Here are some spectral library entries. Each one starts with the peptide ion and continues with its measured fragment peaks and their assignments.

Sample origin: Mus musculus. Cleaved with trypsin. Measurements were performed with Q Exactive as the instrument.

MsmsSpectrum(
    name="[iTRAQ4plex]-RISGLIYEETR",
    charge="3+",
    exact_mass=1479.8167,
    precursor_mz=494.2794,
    mz=[110.071,120.081,136.076,145.108,158.092,159.092,163.119,165.055,175.119,182.081,198.107,232.141,246.156,259.140,265.118,265.680,276.167,279.677,291.215,293.113,322.222,336.219,357.207,360.200,361.184,372.237,387.198,388.268,402.247,405.209,418.205,420.258,473.211,474.748,483.753,501.243,516.242,517.238,519.255,519.325,530.353,534.252,541.321,558.348,576.348,601.290,602.292,626.412,627.325,643.438,654.406,671.433,680.290,697.315,713.408,742.351,743.441,756.522,784.517,786.373,810.401,842.510,843.401,843.510],
    height=[446,387,751,191,134,130,623,59,342,70,58,97,60,139,109,105,553,162,403,115,586,176,107,61,58,69,54,106,135,293,96,163,70,59,57,79,132,73,63,83,100,550,129,562,409,59,75,54,160,949,71,894,56,1000,103,103,76,342,221,75,168,80,114,87],
    label=["","","immonium Y","cleaved tag","y1-17","","","","y1","","","","","y2-17","YE-28 internal","","y2","b4^2+","","YE internal","","b5^2+","","","","","y3-18","","","y3","","","","","","","y4-18","","","","a4","y4","b4-17","b4","","","","","","a5","b5-17","b5","y5-17","y5","","","","a6","b6","","y6","","",""]
)
Match probability: 99%

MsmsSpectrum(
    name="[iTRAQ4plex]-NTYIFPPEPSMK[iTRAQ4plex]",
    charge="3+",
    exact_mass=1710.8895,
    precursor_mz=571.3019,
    mz=[110.071,120.081,136.076,145.108,151.098,159.092,175.119,179.093,181.097,183.149,185.165,217.134,228.182,230.198,235.119,246.157,255.145,258.193,260.137,274.152,275.103,291.215,292.129,360.202,374.157,387.236,388.264,402.210,404.300,407.245,411.211,438.284,472.325,475.336,496.302,500.323,509.772,518.284,520.330,521.226,523.263,524.297,549.279,551.368,555.268,597.380,606.341,616.344,618.279,636.347,650.437,654.893,657.351,659.349,673.363,711.436,744.442,772.432,784.396,806.530,871.504,964.485,1035.562,1063.558],
    height=[299,465,1000,255,75,134,187,167,330,66,69,83,89,65,113,61,64,143,64,93,86,728,210,71,246,213,71,92,96,227,296,754,62,60,73,276,74,79,108,156,70,154,147,436,80,198,94,98,144,62,233,79,65,69,77,234,85,135,65,69,82,79,66,111],
    label=["","immonium F","immonium Y","cleaved tag","","","","","","","","","","","","","y3^2+","","","","","y1","","b2","","","","","","","","","","","","","","","","","b3","","","","","","y4","","","b4","","","","","","","","","","","","","",""]
)
Match probability: 95%